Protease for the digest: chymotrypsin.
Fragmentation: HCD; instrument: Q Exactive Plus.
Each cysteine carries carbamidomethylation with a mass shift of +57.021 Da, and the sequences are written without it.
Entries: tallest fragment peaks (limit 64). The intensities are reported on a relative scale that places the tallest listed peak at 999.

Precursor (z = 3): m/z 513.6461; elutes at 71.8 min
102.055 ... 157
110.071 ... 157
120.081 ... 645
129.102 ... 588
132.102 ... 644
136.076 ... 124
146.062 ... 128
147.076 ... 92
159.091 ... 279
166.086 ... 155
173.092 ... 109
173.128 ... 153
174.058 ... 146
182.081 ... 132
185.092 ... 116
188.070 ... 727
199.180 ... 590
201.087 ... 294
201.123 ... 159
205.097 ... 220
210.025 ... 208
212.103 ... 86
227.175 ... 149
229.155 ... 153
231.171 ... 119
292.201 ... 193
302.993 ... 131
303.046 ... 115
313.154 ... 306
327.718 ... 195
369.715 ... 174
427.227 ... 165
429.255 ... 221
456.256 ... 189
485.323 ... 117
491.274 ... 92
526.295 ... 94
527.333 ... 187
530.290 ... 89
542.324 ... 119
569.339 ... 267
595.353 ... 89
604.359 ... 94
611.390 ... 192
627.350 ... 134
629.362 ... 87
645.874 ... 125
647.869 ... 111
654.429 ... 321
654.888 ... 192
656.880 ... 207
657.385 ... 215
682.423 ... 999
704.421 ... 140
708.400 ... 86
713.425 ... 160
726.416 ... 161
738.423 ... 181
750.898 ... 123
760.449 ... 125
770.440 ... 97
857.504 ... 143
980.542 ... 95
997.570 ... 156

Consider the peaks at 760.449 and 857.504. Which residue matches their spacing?
Between the peaks lies a gap of 97.055, matching proline (P), for which the residue mass is 97.053.

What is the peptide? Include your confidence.
LLERVAPSGGKVTVL - very high, 99%

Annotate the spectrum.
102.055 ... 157 [imm(E)]
110.071 ... 157 [unassigned]
120.081 ... 645 [unassigned]
129.102 ... 588 [unassigned]
132.102 ... 644 [y1]
136.076 ... 124 [unassigned]
146.062 ... 128 [unassigned]
147.076 ... 92 [unassigned]
159.091 ... 279 [unassigned]
166.086 ... 155 [unassigned]
173.092 ... 109 [unassigned]
173.128 ... 153 [unassigned]
174.058 ... 146 [unassigned]
182.081 ... 132 [unassigned]
185.092 ... 116 [unassigned]
188.070 ... 727 [unassigned]
199.180 ... 590 [a2]
201.087 ... 294 [unassigned]
201.123 ... 159 [unassigned]
205.097 ... 220 [unassigned]
210.025 ... 208 [unassigned]
212.103 ... 86 [unassigned]
227.175 ... 149 [b2]
229.155 ... 153 [unassigned]
231.171 ... 119 [y2]
292.201 ... 193 [unassigned]
302.993 ... 131 [unassigned]
303.046 ... 115 [unassigned]
313.154 ... 306 [unassigned]
327.718 ... 195 [unassigned]
369.715 ... 174 [unassigned]
427.227 ... 165 [int PSGGK]
429.255 ... 221 [y9(2+)]
456.256 ... 189 [y10-NH3(2+)]
485.323 ... 117 [unassigned]
491.274 ... 92 [unassigned]
526.295 ... 94 [int PSGGKV]
527.333 ... 187 [unassigned]
530.290 ... 89 [unassigned]
542.324 ... 119 [unassigned]
569.339 ... 267 [unassigned]
595.353 ... 89 [b12-H2O(2+)]
604.359 ... 94 [b12(2+)]
611.390 ... 192 [b5]
627.350 ... 134 [unassigned]
629.362 ... 87 [unassigned]
645.874 ... 125 [b13-H2O(2+)]
647.869 ... 111 [y13-H2O(2+)]
654.429 ... 321 [a6]
654.888 ... 192 [b13(2+)]
656.880 ... 207 [y13(2+)]
657.385 ... 215 [y13(2+) isotope]
682.423 ... 999 [b6]
704.421 ... 140 [b14(2+)]
708.400 ... 86 [unassigned]
713.425 ... 160 [y14(2+)]
726.416 ... 161 [unassigned]
738.423 ... 181 [unassigned]
750.898 ... 123 [unassigned]
760.449 ... 125 [y8]
770.440 ... 97 [unassigned]
857.504 ... 143 [y9]
980.542 ... 95 [b10]
997.570 ... 156 [unassigned]

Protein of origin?
Methylthioribose-1-phosphate isomerase (MRI1, Q9BV20), residues 151 to 165.

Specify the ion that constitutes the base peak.
It is b6 at m/z 682.423: the first 6 residues (LLERVA), charge 1+.

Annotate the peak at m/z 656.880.
m/z 656.880 is assigned as y13(2+), that is, the last 13 residues (ERVAPSGGKVTVL), charge 2+.